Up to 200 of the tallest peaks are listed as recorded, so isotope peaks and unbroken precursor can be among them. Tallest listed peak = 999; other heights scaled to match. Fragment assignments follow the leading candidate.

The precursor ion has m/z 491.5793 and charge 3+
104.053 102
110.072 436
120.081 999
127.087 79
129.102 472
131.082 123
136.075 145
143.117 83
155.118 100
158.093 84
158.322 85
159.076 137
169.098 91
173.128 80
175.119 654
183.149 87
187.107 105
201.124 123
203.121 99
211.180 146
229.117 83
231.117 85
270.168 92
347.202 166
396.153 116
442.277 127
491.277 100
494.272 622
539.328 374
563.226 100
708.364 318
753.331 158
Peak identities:
175.119 y1
347.202 y3
494.272 y4
708.364 y6
159.076 b2
158.093 y1-17
563.226 b6-18
131.082 a2
104.053 imm(M)
120.081 imm(F)
Shortlist: {"SAFSMGLADVFTAR": "90%"}
Molecular formula: C65H101N17O20S
Calculated monoisotopic mass: 1471.7129 Da
Precursor mass error: +2.1 ppm
Source protein: Receptor family ligand-binding protein (MXAN_1151, Q1DD62)
Protein positions: 152-165
Species: Myxococcus xanthus

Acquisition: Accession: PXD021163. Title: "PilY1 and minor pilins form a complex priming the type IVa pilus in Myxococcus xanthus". Organism: Myxococcus xanthus DK 1622. Conditions of this sample: strain: DK1622 derivative. Proteins were subjected to digestion with trypsin. The mass spectrometer used for acquisition was Q Exactive.